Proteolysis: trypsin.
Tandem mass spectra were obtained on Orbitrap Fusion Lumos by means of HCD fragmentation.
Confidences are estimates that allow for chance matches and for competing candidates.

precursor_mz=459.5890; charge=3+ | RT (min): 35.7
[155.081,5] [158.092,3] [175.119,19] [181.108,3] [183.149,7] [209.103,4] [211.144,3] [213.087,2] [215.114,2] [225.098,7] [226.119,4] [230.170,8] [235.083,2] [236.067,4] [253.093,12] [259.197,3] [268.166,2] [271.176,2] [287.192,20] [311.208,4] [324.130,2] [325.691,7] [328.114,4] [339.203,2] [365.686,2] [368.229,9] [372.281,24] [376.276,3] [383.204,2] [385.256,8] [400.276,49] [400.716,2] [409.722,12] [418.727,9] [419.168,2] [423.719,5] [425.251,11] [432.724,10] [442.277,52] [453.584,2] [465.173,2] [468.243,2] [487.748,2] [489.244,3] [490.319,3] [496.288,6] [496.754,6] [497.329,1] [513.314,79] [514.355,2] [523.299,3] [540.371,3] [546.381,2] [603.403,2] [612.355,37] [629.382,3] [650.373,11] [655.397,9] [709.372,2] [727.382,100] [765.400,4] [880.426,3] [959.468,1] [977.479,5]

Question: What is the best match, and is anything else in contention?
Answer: (tmt)-GLPDDHAGPIR (0.99)

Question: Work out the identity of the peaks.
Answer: 155.08 [GP internal] | 158.09 [y1-NH3] | 175.12 [y1] | 181.11 [HA-CO internal] | 183.15 [LP-CO internal] | 209.10 [HA internal] | 211.14 [LP internal] | 213.09 [PD internal] | 225.10 [DH-CO internal] | 226.12 [AGP internal] | 230.17 [intact tag] | 253.09 [DH internal] | 259.20 [a1] | 268.17 [GPI internal] | 271.18 [y2-NH3] | 287.19 [b1] | 324.13 [DHA internal] | 325.69 [y6²⁺] | 328.11 [PDD internal] | 339.20 [AGPI internal] | 368.23 [y3-NH3] | 372.28 [a2] | 383.20 [y7²⁺] | 385.26 [y3] | 400.28 [b2] | 423.72 [b6-H2O²⁺] | 425.25 [y4-NH3] | 432.72 [b6²⁺] | 442.28 [y4] | 453.58 [parent-H2O³⁺] | 465.17 [PDDH internal] | 468.24 [b7²⁺] | 487.75 [b8-H2O²⁺] | 489.24 [y9²⁺] | 496.29 [y5-NH3] | 496.75 [b8²⁺] | 497.33 [b3] | 513.31 [y5] | 612.36 [b4] | 650.37 [y6] | 709.37 [b5-H2O] | 727.38 [b5] | 765.40 [y7] | 880.43 [y8] | 959.47 [y9-H2O] | 977.48 [y9]

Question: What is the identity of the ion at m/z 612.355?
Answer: Peak m/z 612.355 -> b4: the first 4 residues (GLPD), charge 1+.

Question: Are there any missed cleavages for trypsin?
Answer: Zero missed sites.

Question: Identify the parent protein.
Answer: Alanyl-tRNA editing protein Aarsd1 (Aarsd1, Q3THG9), residues 187 to 197 (shared; other genes: 1).

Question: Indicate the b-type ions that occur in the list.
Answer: b1, b2, b3, b4, b5, b6, b7 and b8.